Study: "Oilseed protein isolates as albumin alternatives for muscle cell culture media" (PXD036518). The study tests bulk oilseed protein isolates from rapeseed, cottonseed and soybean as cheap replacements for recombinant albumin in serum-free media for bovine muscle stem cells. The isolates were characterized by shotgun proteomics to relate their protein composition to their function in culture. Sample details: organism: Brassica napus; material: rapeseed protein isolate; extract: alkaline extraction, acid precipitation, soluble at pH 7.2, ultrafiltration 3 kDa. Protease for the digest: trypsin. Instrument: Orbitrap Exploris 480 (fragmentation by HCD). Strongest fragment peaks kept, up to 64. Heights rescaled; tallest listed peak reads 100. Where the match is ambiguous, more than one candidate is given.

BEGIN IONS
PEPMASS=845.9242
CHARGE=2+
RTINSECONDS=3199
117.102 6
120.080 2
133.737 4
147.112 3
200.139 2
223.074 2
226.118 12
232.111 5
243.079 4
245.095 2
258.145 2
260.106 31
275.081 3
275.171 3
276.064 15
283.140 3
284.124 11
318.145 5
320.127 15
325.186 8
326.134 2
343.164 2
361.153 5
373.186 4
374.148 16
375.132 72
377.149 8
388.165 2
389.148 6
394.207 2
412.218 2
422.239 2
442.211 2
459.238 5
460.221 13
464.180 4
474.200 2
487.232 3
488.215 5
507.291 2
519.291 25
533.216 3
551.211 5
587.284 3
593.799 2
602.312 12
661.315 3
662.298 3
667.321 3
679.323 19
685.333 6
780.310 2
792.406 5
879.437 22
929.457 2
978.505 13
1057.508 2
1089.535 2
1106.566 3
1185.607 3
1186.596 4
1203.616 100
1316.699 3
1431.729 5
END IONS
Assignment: VC[Carbamidomethyl]N[Deamidated]IPQVSIC[Carbamidomethyl]PFQK
Probability: 0.75
Next best: VC[Carbamidomethyl]NIPQVSIC[Carbamidomethyl]PFQK with an M+1 precursor (prob. 0.15)
Deamidation and a 13C precursor both add about 1 Da.
Annotated peaks, taking the likeliest candidate: 147.112 = y1, 275.171 = y2, 422.239 = y3, 519.291 = y4, 679.323 = y5, 792.406 = y6, 879.437 = y7, 978.505 = y8, 1106.566 = y9, 1203.616 = y10, 602.312 = y10++, 1316.699 = y11, 1431.729 = y12, 260.106 = b2, 375.132 = b3, 488.215 = b4, 258.145 = y2-NH3, 662.298 = y5-NH3, 1089.535 = y9-NH3, 1185.607 = y10-H2O, 1186.596 = y10-NH3, 593.799 = y10-NH3++, 232.111 = a2, 460.221 = a4, 226.118 = internal PQ, 276.064 = internal C[Carbamidomethyl]N[Deamidated], 325.186 = internal PQV, 361.153 = internal SIC[Carbamidomethyl], 373.186 = internal PFQ, 389.148 = internal C[Carbamidomethyl]N[Deamidated]I, 412.218 = internal PQVS, 533.216 = internal C[Carbamidomethyl]PFQ, 685.333 = internal PQVSIC[Carbamidomethyl], 120.080 = imm. F